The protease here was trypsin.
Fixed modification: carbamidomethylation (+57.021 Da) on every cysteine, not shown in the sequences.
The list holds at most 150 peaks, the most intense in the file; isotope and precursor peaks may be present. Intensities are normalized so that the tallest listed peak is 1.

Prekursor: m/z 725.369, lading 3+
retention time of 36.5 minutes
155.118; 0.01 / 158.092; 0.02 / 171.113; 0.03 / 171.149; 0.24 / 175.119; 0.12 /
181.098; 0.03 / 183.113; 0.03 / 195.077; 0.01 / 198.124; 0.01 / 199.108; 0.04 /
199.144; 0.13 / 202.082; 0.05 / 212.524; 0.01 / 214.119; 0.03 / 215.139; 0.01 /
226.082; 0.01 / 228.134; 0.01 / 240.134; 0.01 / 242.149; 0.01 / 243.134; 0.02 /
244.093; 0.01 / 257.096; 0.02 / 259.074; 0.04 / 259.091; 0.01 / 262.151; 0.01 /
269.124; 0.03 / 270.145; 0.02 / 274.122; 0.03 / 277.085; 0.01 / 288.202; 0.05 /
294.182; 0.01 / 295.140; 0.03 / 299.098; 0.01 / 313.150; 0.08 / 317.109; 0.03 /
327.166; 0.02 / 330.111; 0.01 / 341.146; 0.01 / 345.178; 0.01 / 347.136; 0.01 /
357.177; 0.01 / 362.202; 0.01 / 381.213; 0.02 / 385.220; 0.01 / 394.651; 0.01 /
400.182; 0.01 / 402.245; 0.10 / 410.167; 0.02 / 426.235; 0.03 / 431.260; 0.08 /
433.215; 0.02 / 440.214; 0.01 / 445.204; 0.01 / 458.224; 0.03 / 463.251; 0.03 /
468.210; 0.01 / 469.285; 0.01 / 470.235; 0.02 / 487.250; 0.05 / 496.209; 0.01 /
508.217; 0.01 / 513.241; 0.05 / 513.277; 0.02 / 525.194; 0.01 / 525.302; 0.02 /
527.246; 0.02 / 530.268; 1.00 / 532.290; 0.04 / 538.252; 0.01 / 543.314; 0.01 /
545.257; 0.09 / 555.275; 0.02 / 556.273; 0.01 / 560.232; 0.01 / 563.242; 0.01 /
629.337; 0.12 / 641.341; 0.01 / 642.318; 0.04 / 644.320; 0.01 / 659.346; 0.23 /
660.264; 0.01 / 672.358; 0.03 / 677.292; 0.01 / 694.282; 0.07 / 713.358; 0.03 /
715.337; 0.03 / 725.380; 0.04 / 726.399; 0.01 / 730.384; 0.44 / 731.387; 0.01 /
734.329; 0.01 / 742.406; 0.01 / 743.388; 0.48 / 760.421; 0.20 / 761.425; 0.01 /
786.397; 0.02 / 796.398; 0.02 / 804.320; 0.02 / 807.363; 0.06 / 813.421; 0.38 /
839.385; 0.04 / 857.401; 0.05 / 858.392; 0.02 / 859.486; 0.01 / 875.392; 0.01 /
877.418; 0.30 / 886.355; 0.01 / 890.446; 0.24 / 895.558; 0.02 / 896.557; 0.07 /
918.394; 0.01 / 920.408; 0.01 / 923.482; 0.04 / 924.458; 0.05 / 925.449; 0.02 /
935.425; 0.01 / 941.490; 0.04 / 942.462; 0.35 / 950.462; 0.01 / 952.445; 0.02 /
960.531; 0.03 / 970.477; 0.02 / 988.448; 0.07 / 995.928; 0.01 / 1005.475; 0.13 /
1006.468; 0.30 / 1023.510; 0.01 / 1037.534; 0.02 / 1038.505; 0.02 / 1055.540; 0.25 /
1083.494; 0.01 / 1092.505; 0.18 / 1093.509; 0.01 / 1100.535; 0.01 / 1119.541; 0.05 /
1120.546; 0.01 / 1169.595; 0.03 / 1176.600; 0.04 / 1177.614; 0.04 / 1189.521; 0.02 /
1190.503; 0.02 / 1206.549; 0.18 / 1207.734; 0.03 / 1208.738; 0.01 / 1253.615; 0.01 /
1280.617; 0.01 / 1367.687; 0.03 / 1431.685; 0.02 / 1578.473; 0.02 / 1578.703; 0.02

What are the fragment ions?
743.39 (b7) | 730.38 (y6) | 813.42 (y7-CH4SO) | 942.46 (y8-CH4SO) | 1006.47 (y8) | 877.42 (y7) | 1055.54 (b10) | 171.15 (a2) | 659.35 (y5) | 199.14 (b2) | 175.12 (y1) | 402.25 (y3) | 313.15 (PTN internal) | 988.45 (y8-H2O) | 288.20 (y2) | 924.46 (b9-NH3) | 1119.54 (y9) | 642.32 (y5-NH3) | 199.11 (PT internal) | 923.48 (b9-H2O) | 941.49 (b9) | 259.07 (EM[+15.9949]-H2O internal) | 295.14 (PTN-H2O internal) | 672.36 (b6) | 458.22 (KEEA internal) | 1169.60 (y10-CH4SO) | 171.11 (PT-CO internal) | 181.10 (PT-H2O internal) | 426.24 (PTNL internal) | 713.36 (y6-NH3) | 1367.69 (y12-CH4SO) | 555.28 (PTNLE internal) | 513.28 (y4-H2O) | 158.09 (y1-NH3) | 1037.53 (b10-H2O) | 1038.51 (b10-NH3) | 1431.69 (y12) | 525.30 (b5-H2O) | 327.17 (SKE-H2O internal) | 243.13 (LE internal) | 270.15 (APT internal) | 935.43 (b17-NH3^2) | 731.39 (y6+i) | 228.13 (NL internal) | 543.31 (b5) | 357.18 (y6-NH3^2) | 215.14 (LE-CO internal) | 226.08 (EN-H2O internal) | 385.22 (y3-NH3) | 277.09 (EM[+15.9949] internal) | 345.18 (SKE internal) | 244.09 (EN internal) | 641.34 (y5-H2O) | 1120.55 (y9+i) | 259.09 (EE internal) | 347.14 (M[+15.9949]AQ internal)

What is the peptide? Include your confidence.
1. VVSKEEAPTNLEM[+15.9949]AQENLR [probable]

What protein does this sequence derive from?
Spectrin beta chain (A0A3Q0KNV9), residues 1196 to 1214.

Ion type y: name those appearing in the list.
y1, y2, y3, y5, y6, y7, y8, y9 and y12.